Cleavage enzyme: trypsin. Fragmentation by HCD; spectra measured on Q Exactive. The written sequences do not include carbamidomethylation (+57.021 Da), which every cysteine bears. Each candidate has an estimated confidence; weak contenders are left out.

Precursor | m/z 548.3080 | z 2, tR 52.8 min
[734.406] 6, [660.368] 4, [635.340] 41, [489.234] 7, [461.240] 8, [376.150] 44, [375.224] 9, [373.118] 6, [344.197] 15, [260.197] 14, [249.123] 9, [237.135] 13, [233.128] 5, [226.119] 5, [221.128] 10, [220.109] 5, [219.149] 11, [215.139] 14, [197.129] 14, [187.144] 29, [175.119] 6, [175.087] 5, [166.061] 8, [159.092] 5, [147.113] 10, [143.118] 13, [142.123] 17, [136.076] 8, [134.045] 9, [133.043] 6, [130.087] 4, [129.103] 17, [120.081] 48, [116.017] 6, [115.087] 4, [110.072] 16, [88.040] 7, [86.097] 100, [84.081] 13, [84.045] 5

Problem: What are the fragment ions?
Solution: imm. K-NH3 = 84.081, imm. L/I = 86.097, imm. D = 88.040, imm. F = 120.081, y1-H2O+ = 129.103, y1-NH3+ = 130.087, imm. Y = 136.076, y1+ = 147.113, a2+ = 187.144, b2-H2O+ = 197.129, b2+ = 215.139, int TF-CO = 221.128, int TF = 249.123, y2+ = 260.197, b3-H2O+ = 344.197, y3+ = 375.224, int PYD = 376.150, int PYDI = 489.234, y5+ = 635.340, y6+ = 734.406

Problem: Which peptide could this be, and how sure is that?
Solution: ITFVPYDIK
Confidence: very strong

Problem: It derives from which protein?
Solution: TNFR-Cys domain-containing protein (RRG08_028150, A0AAE0YQM0), residues 235 to 243.

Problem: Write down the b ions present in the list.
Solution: b2.